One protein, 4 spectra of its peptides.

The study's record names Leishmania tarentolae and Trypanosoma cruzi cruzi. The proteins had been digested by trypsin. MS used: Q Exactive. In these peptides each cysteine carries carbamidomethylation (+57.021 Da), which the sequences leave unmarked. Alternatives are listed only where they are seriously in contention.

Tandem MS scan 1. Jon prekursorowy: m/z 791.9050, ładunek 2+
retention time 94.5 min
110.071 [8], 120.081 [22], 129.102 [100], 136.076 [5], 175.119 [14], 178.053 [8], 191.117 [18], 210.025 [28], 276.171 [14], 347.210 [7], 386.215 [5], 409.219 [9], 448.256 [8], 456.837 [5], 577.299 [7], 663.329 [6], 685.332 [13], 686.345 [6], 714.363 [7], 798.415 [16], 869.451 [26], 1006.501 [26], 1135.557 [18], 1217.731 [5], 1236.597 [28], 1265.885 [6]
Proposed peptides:
1. AFKTEHALFEFSR (prob. 99%)
What each peak is: {"110.071": "imm(H)", "120.081": "imm(F)", "175.119": "y1", "191.117": "a2", "276.171": "internal FK", "347.210": "b3", "409.219": "y3", "448.256": "b4", "577.299": "b5", "685.332": "y5", "714.363": "b6", "798.415": "y6", "869.451": "y7", "1006.501": "y8", "1135.557": "y9", "1236.597": "y10"}

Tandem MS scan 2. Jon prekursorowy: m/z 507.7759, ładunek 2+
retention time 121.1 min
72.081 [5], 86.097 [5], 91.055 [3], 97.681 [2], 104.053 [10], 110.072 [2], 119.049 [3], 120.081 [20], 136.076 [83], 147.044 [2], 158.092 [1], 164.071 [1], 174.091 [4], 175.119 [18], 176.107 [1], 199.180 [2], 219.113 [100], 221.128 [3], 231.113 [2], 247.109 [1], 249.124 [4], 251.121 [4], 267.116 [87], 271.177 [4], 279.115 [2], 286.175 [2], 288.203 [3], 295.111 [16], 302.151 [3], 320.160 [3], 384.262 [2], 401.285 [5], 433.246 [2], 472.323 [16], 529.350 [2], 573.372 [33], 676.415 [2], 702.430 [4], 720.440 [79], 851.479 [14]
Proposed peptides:
1. YMFTALIR (prob. 99%)
What each peak is: {"86.097": "imm(L/I)", "104.053": "imm(M)", "120.081": "imm(F)", "136.076": "imm(Y)", "158.092": "y1-NH3", "175.119": "y1", "221.128": "internal FT-CO", "231.113": "internal FT-H2O", "249.124": "internal FT", "251.121": "internal MF-CO", "267.116": "a2", "271.177": "y2-NH3", "279.115": "internal MF", "286.175": "internal TAL", "288.203": "y2", "295.111": "b2", "302.151": "internal FTA-H2O", "320.160": "internal FTA", "384.262": "y3-NH3", "401.285": "y3", "433.246": "internal FTAL", "472.323": "y4", "573.372": "y5", "702.430": "y6-H2O", "720.440": "y6", "851.479": "y7"}

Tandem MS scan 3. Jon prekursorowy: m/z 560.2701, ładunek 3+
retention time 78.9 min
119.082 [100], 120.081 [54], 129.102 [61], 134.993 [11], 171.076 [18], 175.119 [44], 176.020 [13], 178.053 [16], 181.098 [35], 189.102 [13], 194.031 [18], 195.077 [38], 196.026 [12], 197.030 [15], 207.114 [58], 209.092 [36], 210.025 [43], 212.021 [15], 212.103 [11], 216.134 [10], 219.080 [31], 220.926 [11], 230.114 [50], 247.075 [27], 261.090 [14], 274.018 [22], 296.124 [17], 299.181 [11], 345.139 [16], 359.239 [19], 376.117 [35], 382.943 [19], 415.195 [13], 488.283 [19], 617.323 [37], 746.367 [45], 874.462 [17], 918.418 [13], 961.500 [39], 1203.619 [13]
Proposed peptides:
1. TQDMELSKEEEALR (prob. 99%)
What each peak is: {"175.119": "y1", "212.103": "b2-H2O", "230.114": "b2", "345.139": "b3", "359.239": "y3", "376.117": "internal DME", "488.283": "y4", "617.323": "y5", "746.367": "y6", "874.462": "y7", "961.500": "y8", "1203.619": "y10"}

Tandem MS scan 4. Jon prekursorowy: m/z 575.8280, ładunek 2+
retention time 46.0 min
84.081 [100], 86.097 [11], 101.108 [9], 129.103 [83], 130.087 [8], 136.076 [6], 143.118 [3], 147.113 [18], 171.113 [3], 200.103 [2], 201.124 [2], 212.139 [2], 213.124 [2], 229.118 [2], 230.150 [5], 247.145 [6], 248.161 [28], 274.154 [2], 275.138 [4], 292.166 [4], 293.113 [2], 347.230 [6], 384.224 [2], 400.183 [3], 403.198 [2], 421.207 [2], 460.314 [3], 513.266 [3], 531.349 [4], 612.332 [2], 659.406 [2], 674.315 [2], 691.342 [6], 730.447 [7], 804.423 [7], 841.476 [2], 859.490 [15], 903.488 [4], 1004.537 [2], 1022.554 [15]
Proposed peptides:
1. KYEAQALVTK (prob. 99%)
What each peak is: {"84.081": "imm(K-NH3)", "86.097": "imm(L/I)", "101.108": "a1", "129.103": "y1-H2O", "130.087": "y1-NH3", "136.076": "imm(Y)", "147.113": "y1", "200.103": "internal AQ", "201.124": "internal VT", "230.150": "y2-H2O", "248.161": "y2", "274.154": "b2-H2O", "275.138": "b2-NH3", "292.166": "b2", "293.113": "internal YE", "347.230": "y3", "384.224": "internal AQAL", "400.183": "internal EAQA", "403.198": "b3-H2O", "421.207": "b3", "460.314": "y4", "531.349": "y5", "659.406": "y6", "674.315": "b6-NH3", "691.342": "b6", "730.447": "y7", "804.423": "b7", "841.476": "y8-H2O", "859.490": "y8", "903.488": "b8", "1004.537": "b9", "1022.554": "y9"}

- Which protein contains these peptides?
  Ribosomal protein S9 (LtaPh_2314400, A0A640KID9, Leishmania tarentolae).

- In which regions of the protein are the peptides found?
  TQDMELSKEEEALR (46-59), KYEAQALVTK (164-173), AFKTEHALFEFSR (222-234), YMFTALIR (315-322).

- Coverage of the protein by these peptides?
  The peptides cover 45 of the 441 residues, i.e. 10%.